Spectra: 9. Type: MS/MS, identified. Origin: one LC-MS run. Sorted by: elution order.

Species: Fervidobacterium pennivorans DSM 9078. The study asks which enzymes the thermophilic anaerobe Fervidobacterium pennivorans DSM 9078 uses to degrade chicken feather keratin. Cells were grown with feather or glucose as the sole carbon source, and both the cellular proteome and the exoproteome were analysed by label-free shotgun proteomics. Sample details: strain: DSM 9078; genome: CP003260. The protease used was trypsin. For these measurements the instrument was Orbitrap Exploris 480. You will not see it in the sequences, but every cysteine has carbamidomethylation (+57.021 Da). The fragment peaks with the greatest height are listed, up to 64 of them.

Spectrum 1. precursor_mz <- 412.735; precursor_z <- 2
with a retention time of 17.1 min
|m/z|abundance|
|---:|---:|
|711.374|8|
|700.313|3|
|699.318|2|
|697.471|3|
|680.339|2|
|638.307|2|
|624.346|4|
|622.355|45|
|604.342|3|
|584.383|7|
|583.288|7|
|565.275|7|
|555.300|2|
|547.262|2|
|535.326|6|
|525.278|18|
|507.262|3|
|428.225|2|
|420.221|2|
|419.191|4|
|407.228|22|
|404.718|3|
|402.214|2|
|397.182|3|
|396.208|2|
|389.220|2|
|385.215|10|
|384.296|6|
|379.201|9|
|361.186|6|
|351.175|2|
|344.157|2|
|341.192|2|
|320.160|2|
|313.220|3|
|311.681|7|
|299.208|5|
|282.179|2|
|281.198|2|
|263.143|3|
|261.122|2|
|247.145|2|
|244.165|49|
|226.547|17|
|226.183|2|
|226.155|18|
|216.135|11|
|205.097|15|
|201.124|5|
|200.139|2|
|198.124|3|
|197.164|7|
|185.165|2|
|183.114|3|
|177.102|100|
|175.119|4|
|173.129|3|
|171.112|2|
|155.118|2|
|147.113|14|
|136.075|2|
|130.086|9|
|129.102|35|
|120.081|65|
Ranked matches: {"ISVPSGHK": "90%"}
From protein: Serine hydrolase (FSH1) (Ferpe_0578, H9UB17)
Organism: Fervidobacterium pennivorans
Order taken from the database: G6-H7
Identified fragments: 129.102 y1-H2O, 130.086 y1-NH3, 147.113 y1, 173.129 a2, 183.114 b2-H2O, 201.124 b2, 263.143 y5^2, 282.179 b3-H2O, 341.192 y3, 428.225 y4, 507.262 y5-H2O, 525.278 y5, 624.346 y6, 711.374 y7
Probably co-isolated: GFSKYPK (2+), giving 205.097 b2, 244.165 y2, 407.228 y3, 420.221 b4, 535.326 y4, 583.288 b5, 622.355 y5, 680.339 b6

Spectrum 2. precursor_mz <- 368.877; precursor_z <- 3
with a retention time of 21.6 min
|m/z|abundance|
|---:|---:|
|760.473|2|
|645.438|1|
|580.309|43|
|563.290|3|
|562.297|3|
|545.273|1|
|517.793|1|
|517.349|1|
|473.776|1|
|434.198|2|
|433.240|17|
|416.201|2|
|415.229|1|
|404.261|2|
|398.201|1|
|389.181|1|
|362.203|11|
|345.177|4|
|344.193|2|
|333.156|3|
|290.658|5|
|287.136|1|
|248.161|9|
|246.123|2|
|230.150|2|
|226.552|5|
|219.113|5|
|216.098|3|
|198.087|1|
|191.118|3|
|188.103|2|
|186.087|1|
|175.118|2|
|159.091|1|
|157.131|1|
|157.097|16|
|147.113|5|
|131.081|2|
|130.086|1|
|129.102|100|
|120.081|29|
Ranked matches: {"ASWDKITKR": "90%"}
From protein: DUF3242 domain-containing protein (Ferpe_1756, H9UE66)
Organism: Fervidobacterium pennivorans
Order taken from the database: A1-S2, T7-K8
Identified fragments: 131.081 a2, 159.091 imm. W, 175.118 y1, 404.261 y3, 473.776 y7^2, 517.349 y4, 645.438 y5, 760.473 y6

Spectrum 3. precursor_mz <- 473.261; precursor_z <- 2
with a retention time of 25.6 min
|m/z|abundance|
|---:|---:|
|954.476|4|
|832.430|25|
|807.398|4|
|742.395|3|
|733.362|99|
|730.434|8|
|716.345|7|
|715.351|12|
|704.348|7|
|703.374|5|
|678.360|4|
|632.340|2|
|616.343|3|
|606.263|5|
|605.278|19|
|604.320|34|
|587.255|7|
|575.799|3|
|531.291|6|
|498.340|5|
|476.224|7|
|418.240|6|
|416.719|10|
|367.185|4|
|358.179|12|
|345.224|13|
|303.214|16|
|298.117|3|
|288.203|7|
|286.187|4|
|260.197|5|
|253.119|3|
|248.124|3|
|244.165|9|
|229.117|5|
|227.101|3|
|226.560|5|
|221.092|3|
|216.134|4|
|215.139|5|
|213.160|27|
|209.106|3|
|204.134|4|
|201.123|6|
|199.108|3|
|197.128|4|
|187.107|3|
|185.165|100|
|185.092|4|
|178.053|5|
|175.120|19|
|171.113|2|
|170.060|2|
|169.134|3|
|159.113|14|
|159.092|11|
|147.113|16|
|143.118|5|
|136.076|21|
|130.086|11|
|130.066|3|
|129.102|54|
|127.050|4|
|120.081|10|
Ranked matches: {"LVEWDRK": "99%"}
From protein: ABC-type dipeptide transport system, periplasmic component (Ferpe_0304, H9UAA2)
Organism: Fervidobacterium pennivorans
Order taken from the database: none
Identified fragments: 129.102 y1-H2O, 130.086 y1-NH3, 147.113 y1, 159.092 imm. W, 185.165 a2, 201.123 int. VE-CO, 213.160 b2, 229.117 int. VE, 286.187 y2-NH3, 303.214 y2, 358.179 y5-H2O^2, 367.185 y5^2, 416.719 y6^2, 418.240 y3, 587.255 int. EWDR, 604.320 y4, 715.351 y5-H2O, 733.362 y5, 832.430 y6

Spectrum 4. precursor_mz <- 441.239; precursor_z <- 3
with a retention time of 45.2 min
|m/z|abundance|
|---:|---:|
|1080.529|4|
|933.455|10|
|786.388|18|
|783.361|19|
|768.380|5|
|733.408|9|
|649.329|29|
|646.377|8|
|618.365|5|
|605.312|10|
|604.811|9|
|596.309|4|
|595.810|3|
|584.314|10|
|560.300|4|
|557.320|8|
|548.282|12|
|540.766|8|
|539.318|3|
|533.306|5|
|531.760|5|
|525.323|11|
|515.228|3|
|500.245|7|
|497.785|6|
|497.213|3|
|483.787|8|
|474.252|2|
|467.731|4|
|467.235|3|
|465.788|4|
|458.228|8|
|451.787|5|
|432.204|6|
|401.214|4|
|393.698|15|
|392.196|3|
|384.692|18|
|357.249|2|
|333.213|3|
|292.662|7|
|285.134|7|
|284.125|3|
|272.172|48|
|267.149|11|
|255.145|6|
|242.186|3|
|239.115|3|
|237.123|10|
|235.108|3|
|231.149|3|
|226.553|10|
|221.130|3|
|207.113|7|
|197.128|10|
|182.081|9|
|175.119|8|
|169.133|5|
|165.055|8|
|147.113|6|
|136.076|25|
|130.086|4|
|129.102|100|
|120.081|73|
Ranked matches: {"IKFFHTFEPR": "99%"}
From protein: PDZ domain-containing protein (Ferpe_1159, H9UCL5)
Organism: Fervidobacterium pennivorans
Order taken from the database: none
Identified fragments: 120.081 imm. F, 175.119 y1, 239.115 int. HT, 242.186 b2, 255.145 y2-NH3, 272.172 y2, 285.134 int. FH, 384.692 y6-H2O^2, 393.698 y6^2, 401.214 y3, 432.204 int. FFH, 458.228 y7-H2O^2, 467.235 y7^2, 515.228 int. HTFE, 531.760 y8-H2O^2, 540.766 y8^2, 548.282 y4, 560.300 int. KFFH, 595.810 y9-H2O^2, 596.309 y9-H2O^2 isotope, 604.811 y9^2, 605.312 y9^2 isotope, 649.329 y5, 768.380 y6-H2O, 786.388 y6, 933.455 y7, 1080.529 y8

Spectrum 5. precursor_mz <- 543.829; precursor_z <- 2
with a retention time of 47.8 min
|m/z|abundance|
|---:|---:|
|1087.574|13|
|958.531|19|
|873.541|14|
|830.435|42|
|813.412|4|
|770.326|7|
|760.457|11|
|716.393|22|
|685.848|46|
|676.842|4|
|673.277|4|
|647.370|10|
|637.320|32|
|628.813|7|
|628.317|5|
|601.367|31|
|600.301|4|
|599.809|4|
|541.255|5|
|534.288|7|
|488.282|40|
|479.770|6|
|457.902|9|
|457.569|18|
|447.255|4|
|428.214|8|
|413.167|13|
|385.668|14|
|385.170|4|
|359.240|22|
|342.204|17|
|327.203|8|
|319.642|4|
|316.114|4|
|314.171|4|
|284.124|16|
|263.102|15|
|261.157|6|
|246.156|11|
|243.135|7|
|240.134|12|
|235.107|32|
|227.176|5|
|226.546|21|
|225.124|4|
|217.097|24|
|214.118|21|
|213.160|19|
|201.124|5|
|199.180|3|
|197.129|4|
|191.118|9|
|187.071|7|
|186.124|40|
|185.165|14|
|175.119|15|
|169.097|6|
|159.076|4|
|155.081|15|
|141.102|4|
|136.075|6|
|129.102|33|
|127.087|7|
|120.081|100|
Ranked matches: {"NVIIISSVNK": "90%"}
From protein: Response regulator consisting of a CheY-like receiver domain and a Fis-type HTH domain protein (Ferpe_0854, H9UBS6)
Organism: Fervidobacterium pennivorans
Order taken from the database: N1-V2, S7-V8, N9-K10
Identified fragments: 129.102 y1-H2O, 186.124 a2, 214.118 b2, 261.157 y2, 327.203 b3, 447.255 y4, 534.288 y5, 647.370 y6, 760.457 y7, 873.541 y8

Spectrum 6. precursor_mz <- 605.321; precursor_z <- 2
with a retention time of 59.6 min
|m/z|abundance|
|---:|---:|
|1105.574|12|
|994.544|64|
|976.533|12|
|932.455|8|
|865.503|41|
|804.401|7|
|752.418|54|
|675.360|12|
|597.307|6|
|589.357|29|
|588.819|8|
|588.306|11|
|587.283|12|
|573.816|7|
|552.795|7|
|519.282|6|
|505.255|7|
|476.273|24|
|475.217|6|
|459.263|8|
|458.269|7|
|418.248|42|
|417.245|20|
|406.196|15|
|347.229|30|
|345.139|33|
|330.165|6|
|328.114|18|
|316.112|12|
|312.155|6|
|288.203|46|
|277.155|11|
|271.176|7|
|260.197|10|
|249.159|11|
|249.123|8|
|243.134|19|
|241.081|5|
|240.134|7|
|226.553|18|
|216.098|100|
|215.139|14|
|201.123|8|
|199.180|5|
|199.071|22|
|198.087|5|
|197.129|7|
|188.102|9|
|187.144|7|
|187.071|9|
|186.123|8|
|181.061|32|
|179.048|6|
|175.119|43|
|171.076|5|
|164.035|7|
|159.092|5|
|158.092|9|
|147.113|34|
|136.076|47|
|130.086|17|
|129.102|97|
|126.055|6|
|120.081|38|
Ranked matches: {"SQELYLESLK": "99%"}
From protein: Glycine--tRNA ligase alpha subunit (glyQ, H9UCQ6)
Organism: Fervidobacterium pennivorans
Order taken from the database: S1-Q2
Identified fragments: 129.102 y1-H2O, 130.086 y1-NH3, 136.076 imm. Y, 147.113 y1, 188.102 a2, 198.087 b2-H2O, 199.071 b2-NH3, 201.123 int. SL, 215.139 int. EL-CO, 216.098 b2, 243.134 int. EL, 249.159 int. LY-CO, 260.197 y2, 277.155 int. LY, 312.155 int. LES-H2O, 328.114 b3-NH3, 330.165 int. LES, 345.139 b3, 347.229 y3, 406.196 int. ELY, 476.273 y4, 519.282 int. ELYL, 552.795 y9-H2O^2, 589.357 y5, 752.418 y6, 865.503 y7, 976.533 y8-H2O, 994.544 y8, 1105.574 y9-NH3

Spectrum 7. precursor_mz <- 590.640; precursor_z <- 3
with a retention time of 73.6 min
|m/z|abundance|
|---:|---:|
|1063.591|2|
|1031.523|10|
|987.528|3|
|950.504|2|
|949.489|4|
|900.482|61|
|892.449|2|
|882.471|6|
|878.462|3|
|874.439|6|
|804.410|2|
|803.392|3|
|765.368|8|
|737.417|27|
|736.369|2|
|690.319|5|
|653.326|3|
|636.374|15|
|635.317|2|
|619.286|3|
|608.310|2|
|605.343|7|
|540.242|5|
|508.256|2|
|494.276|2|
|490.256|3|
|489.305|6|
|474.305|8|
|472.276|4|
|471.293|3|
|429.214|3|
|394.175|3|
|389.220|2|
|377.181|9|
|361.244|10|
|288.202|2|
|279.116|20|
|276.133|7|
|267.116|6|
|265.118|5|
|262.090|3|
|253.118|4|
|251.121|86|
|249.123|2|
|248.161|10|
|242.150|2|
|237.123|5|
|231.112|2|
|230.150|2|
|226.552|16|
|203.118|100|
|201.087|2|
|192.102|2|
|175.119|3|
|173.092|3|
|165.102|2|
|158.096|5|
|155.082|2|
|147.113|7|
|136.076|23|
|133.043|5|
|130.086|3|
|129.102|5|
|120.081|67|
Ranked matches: {"EAVAEHAIALCMSVLR": "90%"}
From protein: Lactate dehydrogenase-like oxidoreductase (Ferpe_0133, H9U9U5)
Organism: Fervidobacterium pennivorans
Order taken from the database: E1-A2, V3-I8, S13-V14
Identified fragments: 133.043 imm. C(cam), 173.092 a2, 175.119 y1, 201.087 b2, 288.202 y2, 474.305 y4, 494.276 b10-H2O^2, 605.343 y5, 619.286 b6-H2O, 690.319 b7-H2O, 765.368 y6, 803.392 b8-H2O, 874.439 b9-H2O, 878.462 y7, 892.449 b9, 949.489 y8, 987.528 b10-H2O

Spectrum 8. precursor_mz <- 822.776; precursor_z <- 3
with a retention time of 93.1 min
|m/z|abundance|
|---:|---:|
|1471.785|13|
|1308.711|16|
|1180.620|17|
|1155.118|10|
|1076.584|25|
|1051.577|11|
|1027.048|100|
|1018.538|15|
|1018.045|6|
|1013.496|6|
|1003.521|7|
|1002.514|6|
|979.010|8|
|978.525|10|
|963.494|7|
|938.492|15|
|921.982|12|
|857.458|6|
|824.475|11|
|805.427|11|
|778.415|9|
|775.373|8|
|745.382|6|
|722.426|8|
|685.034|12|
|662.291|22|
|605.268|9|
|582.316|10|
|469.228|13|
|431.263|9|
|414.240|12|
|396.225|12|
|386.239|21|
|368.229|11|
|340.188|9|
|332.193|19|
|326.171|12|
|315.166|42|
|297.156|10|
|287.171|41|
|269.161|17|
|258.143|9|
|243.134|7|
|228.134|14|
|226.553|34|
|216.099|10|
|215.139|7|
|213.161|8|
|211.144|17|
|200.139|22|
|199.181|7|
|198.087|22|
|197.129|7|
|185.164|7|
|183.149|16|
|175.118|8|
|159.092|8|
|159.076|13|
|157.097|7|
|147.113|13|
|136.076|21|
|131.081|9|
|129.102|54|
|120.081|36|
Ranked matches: {"GTGVVPLEELYKELSEYKVGQK": "99%"}
From protein: (E)-4-hydroxy-3-methyl-but-2-enyl pyrophosphate reductase (Ferpe_1885, H9UEJ1)
Organism: Fervidobacterium pennivorans
Order taken from the database: G1-T2, E9-L10, S15-E16, Y17-K18, G20-Q21
Identified fragments: 129.102 y1-H2O, 131.081 a2, 136.076 imm. Y, 147.113 y1, 157.097 int. GV, 159.076 b2, 183.149 int. PL-CO, 197.129 int. VP, 198.087 b3-H2O, 211.144 int. PL, 215.139 int. LE-CO, 216.099 b3, 243.134 int. LE, 258.143 y2-NH3, 287.171 a4, 297.156 b4-H2O, 315.166 b4, 332.193 y3, 340.188 int. PLE, 386.239 a5, 396.225 b5-H2O, 414.240 b5, 431.263 y4, 469.228 int. PLEE, 582.316 int. PLEEL, 722.426 y6, 745.382 int. PLEELY, 857.458 y14^2, 921.982 y15^2, 938.492 y8, 978.525 y16^2, 1018.045 y17-H2O^2, 1018.538 b18^2, 1027.048 y17^2, 1051.577 y9, 1076.584 y18^2, 1180.620 y10, 1308.711 y11, 1471.785 y12

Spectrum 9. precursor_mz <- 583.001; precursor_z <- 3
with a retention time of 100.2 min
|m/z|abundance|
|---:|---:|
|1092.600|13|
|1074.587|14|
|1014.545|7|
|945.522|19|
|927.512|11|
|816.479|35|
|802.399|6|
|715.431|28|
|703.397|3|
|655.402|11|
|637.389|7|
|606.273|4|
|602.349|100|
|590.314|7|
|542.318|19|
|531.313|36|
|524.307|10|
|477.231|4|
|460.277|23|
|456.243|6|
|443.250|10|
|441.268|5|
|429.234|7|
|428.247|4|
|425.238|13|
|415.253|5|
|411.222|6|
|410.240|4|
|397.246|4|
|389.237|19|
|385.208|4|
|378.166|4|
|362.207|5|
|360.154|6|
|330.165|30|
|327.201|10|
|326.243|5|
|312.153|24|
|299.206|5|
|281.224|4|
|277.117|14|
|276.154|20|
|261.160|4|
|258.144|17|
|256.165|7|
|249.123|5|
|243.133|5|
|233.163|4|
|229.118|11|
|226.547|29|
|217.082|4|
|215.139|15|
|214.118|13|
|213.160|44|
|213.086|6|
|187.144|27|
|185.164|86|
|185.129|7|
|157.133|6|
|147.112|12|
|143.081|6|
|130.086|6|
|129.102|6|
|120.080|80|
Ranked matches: {"LVIDTLFETIAAALEK": "99%"}
From protein: Bacterial nucleoid DNA-binding protein (Ferpe_0009, H9U9H9)
Organism: Fervidobacterium pennivorans
Order taken from the database: L1-V2
Identified fragments: 120.080 imm. F, 129.102 y1-H2O, 130.086 y1-NH3, 143.081 int. AA, 147.112 y1, 157.133 int. IA-CO, 185.129 int. IA, 185.164 a2, 187.144 int. TL-CO, 213.160 b2, 214.118 int. AAA, 215.139 int. TL, 217.082 int. DT, 229.118 int. ID, 233.163 int. LF-CO, 243.133 int. LE, 249.123 int. FE-CO, 256.165 int. IAA, 258.144 y2-H2O, 261.160 int. LF, 276.154 y2, 277.117 int. FE, 312.153 int. IDT-H2O, 326.243 b3, 327.201 int. IAAA, 330.165 int. IDT, 360.154 int. FET-H2O, 362.207 int. TLF, 378.166 int. FET, 385.208 int. AALE, 389.237 y3, 429.234 int. VIDT, 441.268 b4, 443.250 y4-NH3, 460.277 y4, 477.231 int. DTLF, 524.307 b5-H2O, 531.313 y5, 542.318 b5, 602.349 y6, 637.389 b6-H2O, 655.402 b6, 715.431 y7, 816.479 y8, 927.512 y9-H2O, 945.522 y9, 1014.545 b9-H2O, 1074.587 y10-H2O, 1092.600 y10